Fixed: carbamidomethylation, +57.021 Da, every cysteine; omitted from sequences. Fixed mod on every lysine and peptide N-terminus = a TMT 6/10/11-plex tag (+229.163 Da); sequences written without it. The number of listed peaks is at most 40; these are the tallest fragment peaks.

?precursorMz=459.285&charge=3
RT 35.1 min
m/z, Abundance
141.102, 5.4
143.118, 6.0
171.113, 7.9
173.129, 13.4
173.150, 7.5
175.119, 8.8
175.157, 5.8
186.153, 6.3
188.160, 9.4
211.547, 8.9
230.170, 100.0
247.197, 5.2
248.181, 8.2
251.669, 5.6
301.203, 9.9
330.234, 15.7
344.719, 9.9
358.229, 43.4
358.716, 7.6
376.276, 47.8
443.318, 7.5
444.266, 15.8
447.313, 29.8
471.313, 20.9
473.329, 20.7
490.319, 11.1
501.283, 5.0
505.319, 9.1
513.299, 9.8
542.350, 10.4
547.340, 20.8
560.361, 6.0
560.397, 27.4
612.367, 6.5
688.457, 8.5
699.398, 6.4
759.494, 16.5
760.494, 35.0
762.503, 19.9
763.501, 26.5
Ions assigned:
y1	376.276
y2	490.319
y3	547.340
b5++	358.716
b3-NH3	513.299
b4-NH3	612.367
b5-NH3	699.398
cleaved tag	230.170
Best hit: RGSVSLGNK
Posterior probability: 0.99
Other candidates: none
Formula: C53[13C]8H108N16[15N]2O17
Monoisotopic mass: 1374.8349 Da
Intensity explained: 32%
Backbone bonds with an ion: 4 of 8
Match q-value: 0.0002
Organism: Mus musculus
Neutral mass: 1374.833 Da
Order taken from the database: R1-S5

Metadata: Biological source: Mus musculus. Experimental condition: material: liver. The protease here was trypsin. The instrument used was Q Exactive HF.